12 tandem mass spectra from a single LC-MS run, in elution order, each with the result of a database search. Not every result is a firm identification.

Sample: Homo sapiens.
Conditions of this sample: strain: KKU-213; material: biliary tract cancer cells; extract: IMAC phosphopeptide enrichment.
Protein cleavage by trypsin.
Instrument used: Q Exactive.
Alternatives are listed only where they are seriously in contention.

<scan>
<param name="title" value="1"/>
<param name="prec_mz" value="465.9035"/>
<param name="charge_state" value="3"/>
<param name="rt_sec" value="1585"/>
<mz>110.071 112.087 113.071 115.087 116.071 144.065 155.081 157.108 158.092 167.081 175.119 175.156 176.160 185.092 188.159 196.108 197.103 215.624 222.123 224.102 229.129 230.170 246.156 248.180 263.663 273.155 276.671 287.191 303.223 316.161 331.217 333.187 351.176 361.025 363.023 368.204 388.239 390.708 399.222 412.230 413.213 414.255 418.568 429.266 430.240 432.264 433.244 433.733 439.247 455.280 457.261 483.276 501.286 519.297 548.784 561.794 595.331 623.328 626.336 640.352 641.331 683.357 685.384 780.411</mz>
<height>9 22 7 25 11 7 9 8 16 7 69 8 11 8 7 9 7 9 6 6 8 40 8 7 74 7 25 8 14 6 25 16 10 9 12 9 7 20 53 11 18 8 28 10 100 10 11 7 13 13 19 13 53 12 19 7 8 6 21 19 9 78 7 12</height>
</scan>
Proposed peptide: [TMT6plex]-TTS[Phospho]PGGRPSAR
Conf.: 99%
Close rivals: n/a
Cleavages seen: 7 of 10
Precursor neutral mass: 1394.689 Da
Peak labels:
112.087,Imm-R-NH3
155.081,internal-PG
157.108,y1-H2O+
158.092,y1-NH3+
167.081,internal-PS-H2O
175.119,y1+
185.092,internal-PS
215.624,y4++
229.129,y2-NH3+
230.170,cleaved tag
246.156,y2+
303.223,a1+
316.161,y3-NH3+
331.217,b1+
333.187,y3+
368.204,internal-PGGR
390.708,y8-NH3++
399.222,y8++
412.230,y4-H2O+
413.213,y4-NH3+
414.255,b2-H2O+
430.240,y4+
432.264,b2+
433.244,precursor-H3PO4+++
433.733,y9-H3PO4++
483.276,b8-H3PO4++
501.286,b3-H3PO4+
626.336,y6-NH3+
683.357,y7-NH3+
780.411,y8-NH3+

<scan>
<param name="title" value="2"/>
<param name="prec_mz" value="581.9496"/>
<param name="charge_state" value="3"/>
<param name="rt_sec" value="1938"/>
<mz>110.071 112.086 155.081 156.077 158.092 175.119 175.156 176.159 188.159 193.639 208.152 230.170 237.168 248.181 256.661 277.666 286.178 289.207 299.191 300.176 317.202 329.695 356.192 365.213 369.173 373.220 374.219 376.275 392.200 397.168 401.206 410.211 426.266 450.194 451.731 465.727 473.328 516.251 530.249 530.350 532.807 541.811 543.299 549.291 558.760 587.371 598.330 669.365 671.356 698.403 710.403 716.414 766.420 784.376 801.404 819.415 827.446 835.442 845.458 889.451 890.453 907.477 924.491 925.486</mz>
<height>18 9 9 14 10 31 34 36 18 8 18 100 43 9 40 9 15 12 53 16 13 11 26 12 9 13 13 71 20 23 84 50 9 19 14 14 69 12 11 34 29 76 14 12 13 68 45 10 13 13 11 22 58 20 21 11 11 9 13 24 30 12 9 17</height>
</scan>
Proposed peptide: [TMT6plex]-RGS[Phospho]SSDEEGGPK[TMT6plex]
Conf.: 90%
Close rivals: [TMT6plex]-RGSS[Phospho]SDEEGGPK[TMT6plex], probability 5%
Same sequence; the site is what is uncertain.
Cleavages seen: 7 of 11
Precursor neutral mass: 1742.827 Da
Peak labels (first sequence):
112.086,Imm-R-NH3
193.639,b1++
230.170,cleaved tag
237.168,y2++
256.661,b3-H3PO4++
300.176,b4-H3PO4++
376.275,y1+
401.206,b6-H3PO4++
426.266,b2-NH3+
450.194,b6++
465.727,b7-H3PO4++
473.328,y2+
530.249,b8-H3PO4++
530.350,y3+
549.291,precursor-H3PO4+++
558.760,b9-H3PO4++
587.371,y4+
698.403,y5-H2O+
716.414,y5+
801.404,b6-H3PO4+
827.446,y6-H2O+
845.458,y6+

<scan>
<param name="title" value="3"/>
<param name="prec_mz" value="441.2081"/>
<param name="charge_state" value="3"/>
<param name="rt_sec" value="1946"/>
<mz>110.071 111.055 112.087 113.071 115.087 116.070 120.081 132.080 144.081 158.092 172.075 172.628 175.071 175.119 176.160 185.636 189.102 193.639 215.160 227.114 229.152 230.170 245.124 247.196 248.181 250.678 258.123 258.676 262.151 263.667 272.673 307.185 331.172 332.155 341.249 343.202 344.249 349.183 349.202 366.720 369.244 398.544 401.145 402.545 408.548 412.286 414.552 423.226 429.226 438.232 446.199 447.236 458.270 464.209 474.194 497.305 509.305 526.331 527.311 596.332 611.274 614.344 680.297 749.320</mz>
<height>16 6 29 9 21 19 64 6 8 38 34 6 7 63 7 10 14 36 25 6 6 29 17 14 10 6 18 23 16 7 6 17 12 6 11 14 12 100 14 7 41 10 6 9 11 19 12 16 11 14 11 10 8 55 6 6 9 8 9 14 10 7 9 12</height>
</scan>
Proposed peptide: [TMT6plex]-RASS[Phospho]FDSSR
Conf.: 75%
Close rivals: [TMT6plex]-RAS[Phospho]SFDSSR, probability 25%
Same sequence; the site is what is uncertain.
Precursor neutral mass: 1320.602 Da
Peak labels (first sequence):
112.087,Imm-R-NH3
120.081,Imm-F
158.092,y1-NH3+
175.071,internal-SS
175.119,y1+
193.639,b1++
230.170,cleaved tag
245.124,y2-NH3+
262.151,y2+
263.667,b3-H2O++
272.673,b3++
307.185,b4-H3PO4++
331.172,y3-H2O+
332.155,y3-NH3+
349.183,y3+
408.548,precursor-H3PO4+++
438.232,b6-H3PO4++
446.199,y4-H2O+
464.209,y4+
526.331,b3-H2O+
527.311,b3-NH3+
611.274,y5+
680.297,y6-H3PO4+

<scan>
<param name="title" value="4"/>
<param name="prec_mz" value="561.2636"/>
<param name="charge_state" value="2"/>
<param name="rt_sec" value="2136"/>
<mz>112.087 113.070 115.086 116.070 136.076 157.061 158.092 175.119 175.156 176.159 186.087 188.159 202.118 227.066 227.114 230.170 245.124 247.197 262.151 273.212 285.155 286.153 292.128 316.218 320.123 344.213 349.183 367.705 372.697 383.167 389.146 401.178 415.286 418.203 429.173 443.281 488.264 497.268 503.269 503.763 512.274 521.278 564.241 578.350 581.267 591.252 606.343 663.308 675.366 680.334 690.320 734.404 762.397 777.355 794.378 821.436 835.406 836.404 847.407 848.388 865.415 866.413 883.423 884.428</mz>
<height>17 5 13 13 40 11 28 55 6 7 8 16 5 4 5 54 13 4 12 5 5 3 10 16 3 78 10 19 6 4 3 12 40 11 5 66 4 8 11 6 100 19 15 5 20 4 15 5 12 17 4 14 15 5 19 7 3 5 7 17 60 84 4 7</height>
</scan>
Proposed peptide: [TMT6plex]-NVYS[Phospho]SSR
Conf.: 95%
Close rivals: n/a
Cleavages seen: 6 of 6
Precursor neutral mass: 1120.513 Da
Peak labels:
112.087,Imm-R-NH3
136.076,Imm-Y
158.092,y1-NH3+
175.119,y1+
230.170,cleaved tag
245.124,y2-NH3+
262.151,y2+
316.218,a1+
344.213,b1+
349.183,y3+
415.286,a2+
418.203,y4-H3PO4+
443.281,b2+
512.274,precursor-H3PO4++
578.350,a3+
581.267,y5-H3PO4+
606.343,b3+
675.366,b4-H3PO4+
680.334,y6-H3PO4+
762.397,b5-H3PO4+

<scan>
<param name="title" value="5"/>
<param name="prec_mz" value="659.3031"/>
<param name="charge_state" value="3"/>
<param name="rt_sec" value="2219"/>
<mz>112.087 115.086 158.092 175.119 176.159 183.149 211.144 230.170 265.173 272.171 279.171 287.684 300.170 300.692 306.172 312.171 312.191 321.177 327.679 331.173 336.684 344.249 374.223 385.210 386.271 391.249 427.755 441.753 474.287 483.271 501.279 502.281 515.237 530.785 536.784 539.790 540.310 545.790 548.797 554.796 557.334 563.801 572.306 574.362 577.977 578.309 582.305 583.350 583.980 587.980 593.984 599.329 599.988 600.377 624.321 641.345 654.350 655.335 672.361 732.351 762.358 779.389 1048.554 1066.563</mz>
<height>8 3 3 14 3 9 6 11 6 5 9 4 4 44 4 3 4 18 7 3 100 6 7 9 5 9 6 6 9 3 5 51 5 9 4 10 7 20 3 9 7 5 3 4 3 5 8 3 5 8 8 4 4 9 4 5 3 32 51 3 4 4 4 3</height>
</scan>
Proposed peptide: [TMT6plex]-RGNDPLTSS[Phospho]PGRSS[Phospho]R
Conf.: 35%
Close rivals: [TMT6plex]-RGNDPLTSS[Phospho]PGRS[Phospho]SR, probability 20%; [TMT6plex]-RGNDPLT[Phospho]SSPGRSS[Phospho]R, probability 20%; [TMT6plex]-RGNDPLT[Phospho]SSPGRS[Phospho]SR, probability 10%
Same sequence; the site is what is uncertain.
Precursor neutral mass: 1974.887 Da
Peak labels (first sequence):
112.087,Imm-R-NH3
158.092,y1-NH3+
175.119,y1+
183.149,internal-PL-CO
211.144,internal-PL
230.170,cleaved tag
279.171,b3++
312.191,internal-PLT
321.177,y6-H3PO4++
327.679,b4-H2O++
331.173,y3-H3PO4+
336.684,b4++
385.210,b5++
386.271,b1+
441.753,b6++
483.271,b7-H2O++
540.310,b3-NH3+
557.334,b3+
641.345,y6-H3PO4+
654.350,b4-H2O+
655.335,b4-NH3+
672.361,b4+

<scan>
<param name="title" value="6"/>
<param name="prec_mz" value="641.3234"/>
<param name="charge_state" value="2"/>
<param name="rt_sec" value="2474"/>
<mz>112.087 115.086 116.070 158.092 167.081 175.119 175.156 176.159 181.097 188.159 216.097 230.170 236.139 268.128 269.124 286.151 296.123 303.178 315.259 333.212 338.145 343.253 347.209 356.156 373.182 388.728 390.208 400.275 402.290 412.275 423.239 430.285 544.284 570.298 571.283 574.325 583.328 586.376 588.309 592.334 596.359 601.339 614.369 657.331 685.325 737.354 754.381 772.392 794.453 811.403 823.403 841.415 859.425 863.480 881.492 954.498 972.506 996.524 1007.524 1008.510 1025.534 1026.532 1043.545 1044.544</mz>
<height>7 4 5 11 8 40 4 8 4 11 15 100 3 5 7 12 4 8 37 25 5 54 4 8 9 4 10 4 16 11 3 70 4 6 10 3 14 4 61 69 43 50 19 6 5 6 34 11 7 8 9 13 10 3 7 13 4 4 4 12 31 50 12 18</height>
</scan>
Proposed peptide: [TMT6plex]-LSPS[Phospho]PTSQR
Conf.: 99%
Close rivals: n/a
Cleavages seen: 6 of 8
Precursor neutral mass: 1280.632 Da
Peak labels:
112.087,Imm-R-NH3
158.092,y1-NH3+
175.119,y1+
216.097,internal-SQ
230.170,cleaved tag
286.151,y2-NH3+
303.178,y2+
315.259,a1+
343.253,b1+
373.182,y3-NH3+
390.208,y3+
402.290,a2+
412.275,b2-H2O+
430.285,b2+
570.298,y5-H2O+
571.283,y5-NH3+
588.309,y5+
592.334,precursor-H3PO4++
596.359,b4-H3PO4+
657.331,y6-H3PO4+
754.381,y7-H3PO4+
794.453,b6-H3PO4+
841.415,y8-H3PO4+
881.492,b7-H3PO4+

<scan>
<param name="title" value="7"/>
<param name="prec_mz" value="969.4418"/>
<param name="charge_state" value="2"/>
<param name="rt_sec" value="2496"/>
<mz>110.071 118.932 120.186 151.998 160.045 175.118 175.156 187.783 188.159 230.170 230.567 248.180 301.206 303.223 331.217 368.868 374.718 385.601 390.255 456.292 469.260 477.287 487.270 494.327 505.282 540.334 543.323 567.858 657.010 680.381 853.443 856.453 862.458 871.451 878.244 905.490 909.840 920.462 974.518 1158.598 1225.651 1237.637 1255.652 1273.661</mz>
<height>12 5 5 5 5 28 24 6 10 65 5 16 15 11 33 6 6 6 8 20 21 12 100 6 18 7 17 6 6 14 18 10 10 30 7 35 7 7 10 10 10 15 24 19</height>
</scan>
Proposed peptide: [TMT6plex]-TSS[Phospho]PPSS[Phospho]PQHSPALR
Conf.: 80%
Close rivals: [TMT6plex]-TS[Phospho]SPPSS[Phospho]PQHSPALR, probability 10%
Same sequence; the site is what is uncertain.
Precursor neutral mass: 1936.869 Da
Peak labels (first sequence):
110.071,Imm-H
175.118,y1+
230.170,cleaved tag
303.223,a1+
331.217,b1+
390.255,a2+
456.292,y4+
487.270,b3-H3PO4+
543.323,y5+
680.381,y6+
905.490,y8+
974.518,y9-H3PO4+
1158.598,y11-H3PO4+
1255.652,y12-H3PO4+

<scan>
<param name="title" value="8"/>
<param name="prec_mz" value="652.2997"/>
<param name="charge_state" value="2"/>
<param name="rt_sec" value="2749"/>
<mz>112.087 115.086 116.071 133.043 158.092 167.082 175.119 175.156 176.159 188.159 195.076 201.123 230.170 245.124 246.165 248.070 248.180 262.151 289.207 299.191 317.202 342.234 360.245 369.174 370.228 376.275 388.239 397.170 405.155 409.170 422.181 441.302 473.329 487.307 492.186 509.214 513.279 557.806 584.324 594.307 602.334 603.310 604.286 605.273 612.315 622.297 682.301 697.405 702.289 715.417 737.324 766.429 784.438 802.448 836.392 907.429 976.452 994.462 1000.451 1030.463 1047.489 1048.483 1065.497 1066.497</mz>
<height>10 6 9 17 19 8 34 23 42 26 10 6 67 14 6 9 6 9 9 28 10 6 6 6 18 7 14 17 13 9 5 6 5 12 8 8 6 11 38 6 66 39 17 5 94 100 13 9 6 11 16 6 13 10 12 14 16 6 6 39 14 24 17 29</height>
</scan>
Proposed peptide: [TMT6plex]-S[Phospho]AVDLSC[Carbamidomethyl]SR
Conf.: 99%
Close rivals: n/a
Cleavages seen: 8 of 8
Precursor neutral mass: 1302.585 Da
Peak labels:
112.087,Imm-R-NH3
133.043,Imm-C(cam)
158.092,y1-NH3+
175.119,y1+
230.170,cleaved tag
245.124,y2-NH3+
262.151,y2+
369.174,a1+
370.228,b2-H3PO4+
397.170,b1+
405.155,y3-NH3+
422.181,y3+
492.186,y4-NH3+
509.214,y4+
584.324,b4-H3PO4+
603.310,precursor-H3PO4++
604.286,y5-H2O+
605.273,y5-NH3+
622.297,y5+
682.301,b4+
697.405,b5-H3PO4+
737.324,y6+
784.438,b6-H3PO4+
836.392,y7+
907.429,y8+

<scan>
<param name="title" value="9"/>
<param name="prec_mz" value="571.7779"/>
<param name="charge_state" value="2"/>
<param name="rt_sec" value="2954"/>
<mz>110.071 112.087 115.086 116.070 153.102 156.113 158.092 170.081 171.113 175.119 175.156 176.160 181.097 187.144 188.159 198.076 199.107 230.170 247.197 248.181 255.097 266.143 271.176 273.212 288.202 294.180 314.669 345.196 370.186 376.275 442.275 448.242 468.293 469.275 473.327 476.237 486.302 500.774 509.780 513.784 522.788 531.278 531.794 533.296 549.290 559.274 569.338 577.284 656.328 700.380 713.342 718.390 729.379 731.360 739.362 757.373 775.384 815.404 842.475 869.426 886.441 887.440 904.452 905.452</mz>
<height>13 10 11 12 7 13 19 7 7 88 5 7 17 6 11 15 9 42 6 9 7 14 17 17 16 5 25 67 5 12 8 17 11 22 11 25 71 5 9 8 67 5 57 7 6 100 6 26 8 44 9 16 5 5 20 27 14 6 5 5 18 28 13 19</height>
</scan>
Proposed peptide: [TMT6plex]-DMT[Phospho]PTIR
Conf.: 99%
Close rivals: n/a
Cleavages seen: 5 of 6
Precursor neutral mass: 1141.541 Da
Peak labels:
112.087,Imm-R-NH3
158.092,y1-NH3+
171.113,internal-PT-CO
175.119,y1+
181.097,internal-PT-H2O
199.107,internal-PT
230.170,cleaved tag
271.176,y2-NH3+
288.202,y2+
345.196,b1+
448.242,a2+
468.293,y4-H2O+
469.275,y4-NH3+
476.237,b2+
486.302,y4+
522.788,precursor-H3PO4++
559.274,b3-H3PO4+
569.338,y5-H3PO4+
656.328,b4-H3PO4+
700.380,y6-H3PO4+
757.373,b5-H3PO4+

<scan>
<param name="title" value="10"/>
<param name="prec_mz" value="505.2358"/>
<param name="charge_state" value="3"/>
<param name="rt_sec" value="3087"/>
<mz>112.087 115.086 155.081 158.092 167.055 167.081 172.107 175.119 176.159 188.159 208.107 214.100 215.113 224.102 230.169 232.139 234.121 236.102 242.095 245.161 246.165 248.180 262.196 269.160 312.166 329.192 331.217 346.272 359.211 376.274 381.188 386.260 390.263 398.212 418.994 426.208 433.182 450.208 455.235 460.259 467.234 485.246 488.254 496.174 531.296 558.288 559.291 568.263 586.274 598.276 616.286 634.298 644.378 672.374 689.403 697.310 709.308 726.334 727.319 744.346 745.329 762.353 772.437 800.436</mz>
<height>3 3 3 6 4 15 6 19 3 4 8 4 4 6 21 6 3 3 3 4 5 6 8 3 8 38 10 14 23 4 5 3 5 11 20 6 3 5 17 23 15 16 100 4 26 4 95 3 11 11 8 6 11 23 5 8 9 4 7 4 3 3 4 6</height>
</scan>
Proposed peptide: [TMT6plex]-EEALQMSS[Phospho]PGR
Conf.: 90%
Close rivals: [TMT6plex]-EEALQMS[Phospho]SPGR, probability 5%
Same sequence; the site is what is uncertain.
Cleavages seen: 8 of 10
Precursor neutral mass: 1512.686 Da
Peak labels (first sequence):
112.087,Imm-R-NH3
155.081,internal-PG
158.092,y1-NH3+
175.119,y1+
215.113,y2-NH3+
230.169,cleaved tag
232.139,y2+
312.166,y3-NH3+
329.192,y3+
331.217,a1+
359.211,b1+
398.212,y4-H3PO4+
460.259,a2+
485.246,y5-H3PO4+
488.254,b2+
531.296,a3+
559.291,b3+
616.286,y6-H3PO4+
644.378,a4+
672.374,b4+
744.346,y7-H3PO4+
772.437,a5+
800.436,b5+

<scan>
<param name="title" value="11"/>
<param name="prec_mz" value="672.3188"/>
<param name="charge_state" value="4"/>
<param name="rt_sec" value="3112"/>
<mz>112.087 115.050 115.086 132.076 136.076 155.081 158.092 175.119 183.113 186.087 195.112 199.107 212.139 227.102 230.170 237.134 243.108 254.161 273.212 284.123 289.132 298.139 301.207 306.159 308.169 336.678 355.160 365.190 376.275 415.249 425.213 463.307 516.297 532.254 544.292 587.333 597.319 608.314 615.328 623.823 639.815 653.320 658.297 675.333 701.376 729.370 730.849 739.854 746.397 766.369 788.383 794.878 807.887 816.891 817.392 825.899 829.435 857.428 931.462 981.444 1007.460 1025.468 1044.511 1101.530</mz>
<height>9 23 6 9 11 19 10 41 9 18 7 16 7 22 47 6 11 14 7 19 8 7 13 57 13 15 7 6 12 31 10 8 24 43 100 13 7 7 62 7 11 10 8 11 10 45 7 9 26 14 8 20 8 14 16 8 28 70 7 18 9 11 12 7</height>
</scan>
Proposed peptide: [TMT6plex]-ANEAGGQVGPEAPRPPETS[Phospho]PEMR
Conf.: 90%
Close rivals: [TMT6plex]-ANEAGGQVGPEAPRPPET[Phospho]SPEMR, probability 10%
Same sequence; the site is what is uncertain.
Cleavages seen: 9 of 22
Precursor neutral mass: 2685.246 Da
Peak labels (first sequence):
112.087,Imm-R-NH3
115.050,internal-GG
155.081,internal-GP
158.092,y1-NH3+
175.119,y1+
186.087,internal-GQ
195.112,internal-PP
199.107,internal-PE-CO
227.102,internal-PE
230.170,cleaved tag
243.108,internal-GGQ
254.161,internal-PR
273.212,a1+
284.123,internal-GPE
289.132,y2-NH3+
298.139,internal-PEA
301.207,b1+
306.159,y2+
355.160,internal-GPEA
415.249,b2+
516.297,a3+
532.254,y4+
544.292,b3+
587.333,a4+
597.319,b4-H2O+
615.328,b4+
639.815,y11-H3PO4++
675.333,y12-H3PO4++
701.376,a6+
729.370,b6+
739.854,y13-H3PO4++
788.383,y14-H3PO4++
816.891,y15-H3PO4++
817.392,y15-H3PO4++ 13C
829.435,a7+
857.428,b7+
1025.468,y9-H3PO4+

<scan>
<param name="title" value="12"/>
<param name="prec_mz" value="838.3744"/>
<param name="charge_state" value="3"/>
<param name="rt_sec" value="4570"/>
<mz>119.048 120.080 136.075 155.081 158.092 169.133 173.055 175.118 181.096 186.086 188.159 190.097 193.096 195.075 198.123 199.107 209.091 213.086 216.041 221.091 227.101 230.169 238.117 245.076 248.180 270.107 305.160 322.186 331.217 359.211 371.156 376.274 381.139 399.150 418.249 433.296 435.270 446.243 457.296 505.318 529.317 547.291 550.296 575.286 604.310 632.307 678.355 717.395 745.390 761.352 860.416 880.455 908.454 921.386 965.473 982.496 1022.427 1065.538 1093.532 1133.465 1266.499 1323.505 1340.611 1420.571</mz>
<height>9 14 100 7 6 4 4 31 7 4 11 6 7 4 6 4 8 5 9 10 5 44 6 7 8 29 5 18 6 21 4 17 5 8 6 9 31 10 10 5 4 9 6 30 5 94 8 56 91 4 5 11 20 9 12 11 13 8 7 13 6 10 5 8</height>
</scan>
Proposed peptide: [TMT6plex]-ESEGLYGQPGDETY[Phospho]QDIFR
Conf.: 99%
Close rivals: n/a
Cleavages seen: 16 of 18
Precursor neutral mass: 2512.101 Da
Peak labels:
120.080,Imm-F
136.075,Imm-Y
155.081,internal-PG
158.092,y1-NH3+
173.055,internal-GD
175.118,y1+
186.086,internal-GQ
193.096,internal-YG-CO
216.041,Imm-Y(ph)
221.091,internal-YG
230.169,cleaved tag
245.076,internal-DE
270.107,internal-PGD
305.160,y2-NH3+
322.186,y2+
331.217,a1+
359.211,b1+
399.150,internal-PGDE
418.249,a2+
435.270,y3+
446.243,b2+
547.291,a3+
550.296,y4+
575.286,b3+
604.310,a4+
632.307,b4+
678.355,y5+
717.395,a5+
745.390,b5+
880.455,a6+
908.454,b6+
921.386,y6+
965.473,b7+
1022.427,y7+
1065.538,a8+
1093.532,b8+
1133.465,y8-H2O+
1266.499,y9+
1420.571,y11+